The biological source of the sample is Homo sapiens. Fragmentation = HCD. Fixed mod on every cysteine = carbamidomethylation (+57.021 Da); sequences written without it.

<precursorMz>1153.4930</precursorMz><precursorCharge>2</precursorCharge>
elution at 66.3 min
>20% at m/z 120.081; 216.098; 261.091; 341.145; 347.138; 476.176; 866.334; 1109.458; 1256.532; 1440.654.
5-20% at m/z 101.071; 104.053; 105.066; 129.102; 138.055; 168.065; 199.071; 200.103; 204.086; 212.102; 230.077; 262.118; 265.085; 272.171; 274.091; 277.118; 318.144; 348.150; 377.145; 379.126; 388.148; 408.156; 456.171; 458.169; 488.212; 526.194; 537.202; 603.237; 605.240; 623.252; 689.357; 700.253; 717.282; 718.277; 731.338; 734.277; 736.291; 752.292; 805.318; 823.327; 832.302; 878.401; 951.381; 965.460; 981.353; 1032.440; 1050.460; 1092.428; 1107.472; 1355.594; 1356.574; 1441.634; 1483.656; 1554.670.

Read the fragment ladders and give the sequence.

In neutral form, the 2+ precursor at m/z 1153.4930 has a mass of 2304.971 Da.

y ladder (C-terminus first), start = water + proton (19.018):
y2 265.085: +246.067 = a gap, perhaps D + M
y3 379.126: +114.041 = N
y4 526.194: +147.068 = F
y(n) 866.334: +340.140 = residues not identified by this step
y(n) 981.353: +115.019 = D
y(n) 1109.458: +128.105 = K
y(n) 1256.532: +147.074 = F
y(n) 1355.594: +99.062 = V
y(n) 1483.656: +128.062 = Q
From the final y ion to the whole peptide (MH+): 822.32 = residues not identified by this step

b series, reading in from the N-terminus, initial value a proton (1.007):
b2 216.098: +215.091 = a gap, perhaps N + T, or Q + S
b3 347.138: +131.040 = M
b4 476.176: +129.038 = E
b5 623.252: +147.076 = F
b6 752.292: +129.040 = E
b7 823.327: +71.035 = A
b8 951.381: +128.054 = Q
b9 1050.460: +99.079 = V
b(n) 1440.654: +390.194 = residues not identified by this step

That gives [215.091]MEFEAQVFKD[340.140]FN[246.067]; these steps do not settle the rest.

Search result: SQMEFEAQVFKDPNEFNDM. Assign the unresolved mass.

215.091 Da is SQ, whose residues add up to 215.091.
340.140 Da is PNE, whose residues add up to 340.138.
246.067 Da is DM, whose residues add up to 246.067.
The peptide's calculated mass is 2304.967 Da.

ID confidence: 0.99
What each peak is:
  101.071 imm(Q)
  104.053 imm(M)
  120.081 imm(F)
  199.071 b2-NH3
  200.103 internal-AQ
  212.102 internal-PN
  216.098 b2
  230.077 internal-ND
  261.091 internal-ME
  262.118 internal-FN
  265.085 y2
  277.118 internal-EF
  341.145 internal-PNE
  347.138 b3
  377.145 internal-FND
  379.126 y3
  408.156 internal-MEF
  456.171 internal-DPNE
  458.169 b4-H2O
  476.176 b4
  488.212 internal-PNEF
  526.194 y4
  537.202 internal-MEFE
  605.240 b5-H2O
  623.252 b5
  717.282 internal-PNEFND
  734.277 b6-H2O
  752.292 b6
  805.318 b7-H2O
  823.327 b7
  866.334 y7
  951.381 b8
  981.353 y8
  1032.440 b9-H2O
  1050.460 b9
  1092.428 y9-NH3
  1109.458 y9
  1256.532 y10
  1355.594 y11
  1440.654 b12
  1483.656 y12
  1554.670 y13